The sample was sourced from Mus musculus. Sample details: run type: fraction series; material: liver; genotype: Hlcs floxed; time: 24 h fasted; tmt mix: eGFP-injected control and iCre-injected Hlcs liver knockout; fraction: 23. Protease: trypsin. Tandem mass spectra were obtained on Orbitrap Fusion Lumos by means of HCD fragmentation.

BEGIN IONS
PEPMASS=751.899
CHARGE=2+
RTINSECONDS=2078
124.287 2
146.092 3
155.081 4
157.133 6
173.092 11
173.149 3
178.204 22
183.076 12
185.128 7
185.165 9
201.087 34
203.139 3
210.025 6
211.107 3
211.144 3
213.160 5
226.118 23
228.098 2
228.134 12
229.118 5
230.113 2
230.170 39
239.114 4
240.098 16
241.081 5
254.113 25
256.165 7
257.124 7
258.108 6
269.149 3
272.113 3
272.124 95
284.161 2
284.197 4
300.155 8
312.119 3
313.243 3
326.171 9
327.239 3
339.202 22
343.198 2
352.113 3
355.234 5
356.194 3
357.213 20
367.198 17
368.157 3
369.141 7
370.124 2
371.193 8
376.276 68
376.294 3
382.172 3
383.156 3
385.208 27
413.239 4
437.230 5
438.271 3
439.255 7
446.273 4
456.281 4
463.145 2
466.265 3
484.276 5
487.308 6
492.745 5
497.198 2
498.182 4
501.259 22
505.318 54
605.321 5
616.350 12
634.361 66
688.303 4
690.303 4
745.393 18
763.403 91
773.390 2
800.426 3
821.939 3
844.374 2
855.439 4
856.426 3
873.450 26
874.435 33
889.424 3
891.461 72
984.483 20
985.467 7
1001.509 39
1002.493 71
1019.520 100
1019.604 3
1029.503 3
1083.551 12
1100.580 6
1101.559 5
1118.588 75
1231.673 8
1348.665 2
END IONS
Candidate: EAALVQQEEEK[TMT6plex] [99%]
Formula: C61[13C]4H108N15[15N]O24
Matched intensity: 80%
Bonds covered: 9 of 10
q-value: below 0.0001
Protein: Spliceosome associated factor 3, U4/U6 recycling protein (Sart3, Q9JLI8)
Protein positions: 588-598
Species: Mus musculus
Precursor neutral mass: 1501.783 Da
Fragment ions: 157.133: int AL-CO, 173.092: a2, 183.076: b2-H2O, 185.128: int AL, 185.165: int LV-CO, 201.087: b2, 213.160: int LV, 228.134: int VQ, 230.113: int QE-CO, 230.170: whole tag, 240.098: int QE-H2O, 254.113: b3-H2O, 256.165: int AAL, 257.124: int QQ, 258.108: int QE, 272.124: b3, 284.197: int ALV, 355.234: int AALV, 356.194: int VQQ, 357.213: a4, 367.198: b4-H2O, 376.276: y1, 385.208: b4, 437.230: y5-H2O²⁺, 456.281: a5, 466.265: b5-H2O, 484.276: b5, 487.308: y2-H2O, 501.259: y6-H2O²⁺, 505.318: y2, 616.350: y3-H2O, 634.361: y3, 745.393: y4-H2O, 763.403: y4, 873.450: y5-H2O, 874.435: y5-NH3, 891.461: y5, 1001.509: y6-H2O, 1002.493: y6-NH3, 1019.520: y6, 1100.580: y7-H2O, 1101.559: y7-NH3, 1118.588: y7, 1231.673: y8